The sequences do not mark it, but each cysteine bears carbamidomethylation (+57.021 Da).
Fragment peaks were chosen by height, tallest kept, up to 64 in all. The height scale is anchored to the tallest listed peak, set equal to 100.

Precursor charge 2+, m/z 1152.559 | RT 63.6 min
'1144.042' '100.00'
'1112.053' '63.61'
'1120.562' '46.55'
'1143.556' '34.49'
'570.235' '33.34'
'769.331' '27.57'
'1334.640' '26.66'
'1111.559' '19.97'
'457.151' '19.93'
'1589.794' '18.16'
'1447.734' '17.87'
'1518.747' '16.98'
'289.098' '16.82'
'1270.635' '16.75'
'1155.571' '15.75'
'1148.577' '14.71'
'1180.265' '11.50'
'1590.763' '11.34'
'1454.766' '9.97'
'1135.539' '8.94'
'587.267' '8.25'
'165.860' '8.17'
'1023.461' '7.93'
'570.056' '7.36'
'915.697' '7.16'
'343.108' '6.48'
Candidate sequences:
* QCANLQAAIADAEQRGEM(+15.99)ALK [high]
Elemental formula: C93H158N30O34S2; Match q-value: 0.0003; Residues the ladder does not order: Q1-C2, A3-L5, A10-D11, A12-K21
Peak labels: b2 (289.098) | b3-NH3 (343.108) | b4-NH3 (457.151) | b5-NH3 (570.235) | b5 (587.267) | b7-NH3 (769.331) | precursor-CH4SO^2 (1120.562) | precursor-H2O^2 (1143.556) | precursor-NH3^2 (1144.042) | y10 (1148.577) | y12-CH4SO (1270.635) | y12 (1334.640) | y13 (1447.734) | y14-CH4SO (1454.766) | y14 (1518.747) | y15 (1589.794)

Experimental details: Organism of origin: Homo sapiens. Conditions of this sample: material: skin. The digestion used trypsin. The instrument in this experiment was Orbitrap Exploris 480; ions were fragmented by HCD.